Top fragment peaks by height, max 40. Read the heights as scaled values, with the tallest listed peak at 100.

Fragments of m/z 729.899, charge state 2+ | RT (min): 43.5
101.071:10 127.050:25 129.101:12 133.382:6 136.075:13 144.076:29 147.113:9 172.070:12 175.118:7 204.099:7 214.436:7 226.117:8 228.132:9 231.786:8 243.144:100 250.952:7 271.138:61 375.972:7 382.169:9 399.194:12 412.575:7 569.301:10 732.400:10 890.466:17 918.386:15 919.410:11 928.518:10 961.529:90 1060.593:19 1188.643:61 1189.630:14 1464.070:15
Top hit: [+57.0215]-NVQVALQNSSLTK
Reliability: 60%
Matched peaks:
101.071 10 imm(Q)
127.050 25 ?
129.101 12 y_1-H2O
133.382 6 ?
136.075 13 ?
144.076 29 a_1
147.113 9 y_1
172.070 12 b_1
175.118 7 ?
204.099 7 ?
214.436 7 ?
226.117 8 ?
228.132 9 internal VQ
231.786 8 ?
243.144 100 a_2
250.952 7 ?
271.138 61 b_2
375.972 7 ?
382.169 9 b_3-NH3
399.194 12 b_3
412.575 7 ?
569.301 10 b_5
732.400 10 ?
890.466 17 ?
918.386 15 ?
919.410 11 ?
928.518 10 ?
961.529 90 y_9
1060.593 19 y_10
1188.643 61 y_11
1189.630 14 ?
1464.070 15 ?

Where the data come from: The sample originates from Paramecium tetraurelia. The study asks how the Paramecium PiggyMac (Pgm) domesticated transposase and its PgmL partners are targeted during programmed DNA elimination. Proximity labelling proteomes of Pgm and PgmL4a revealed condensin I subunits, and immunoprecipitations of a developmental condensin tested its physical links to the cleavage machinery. The proteins were cleaved with trypsin. These spectra were measured on timsTOF Pro 2.